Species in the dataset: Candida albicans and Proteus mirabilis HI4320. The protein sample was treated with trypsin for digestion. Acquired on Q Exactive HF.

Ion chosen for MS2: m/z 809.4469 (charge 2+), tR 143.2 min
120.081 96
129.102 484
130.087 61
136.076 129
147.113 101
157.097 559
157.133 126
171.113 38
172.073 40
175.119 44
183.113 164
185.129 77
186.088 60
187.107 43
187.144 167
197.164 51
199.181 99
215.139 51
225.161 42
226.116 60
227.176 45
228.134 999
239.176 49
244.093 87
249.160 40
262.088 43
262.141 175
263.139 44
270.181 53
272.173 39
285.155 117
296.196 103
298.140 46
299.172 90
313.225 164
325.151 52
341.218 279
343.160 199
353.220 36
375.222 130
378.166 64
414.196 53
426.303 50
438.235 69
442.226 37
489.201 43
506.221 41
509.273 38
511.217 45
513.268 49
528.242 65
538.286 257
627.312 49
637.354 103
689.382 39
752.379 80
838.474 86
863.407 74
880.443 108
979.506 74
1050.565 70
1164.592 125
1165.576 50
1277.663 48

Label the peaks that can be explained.
228.134 is b(3), 157.097 is b(2), 129.102 is a(2), 341.218 is b(4), 538.286 is y(4), 343.160 is internal-VQD, 262.141 is y(2), 313.225 is a(4), 375.222 is y(3), 136.076 is imm. Y, 157.133 is internal-AL-CO, 1164.592 is y(10), 285.155 is internal-NAV, 880.443 is y(7), 637.354 is y(5), 147.113 is y(1), 199.181 is internal-LI-CO, 299.172 is internal-INA, 244.093 is internal-QD, 752.379 is y(6), 185.129 is internal-AL, 863.407 is y(7)-NH3, 979.506 is y(8), 378.166 is internal-DVY, 130.087 is y(1)-NH3, 186.088 is internal-NA, 414.196 is internal-AVQD, 1277.663 is y(11), 227.176 is internal-LI, 263.139 is internal-VY, 506.221 is internal-QDVY, 171.113 is internal-VA

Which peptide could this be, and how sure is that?
GVALINAVQDVYLDK (prob. 0.99)

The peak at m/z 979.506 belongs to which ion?
The ion y(8) accounts for m/z 979.506: the last 8 residues (VQDVYLDK), charge 1+.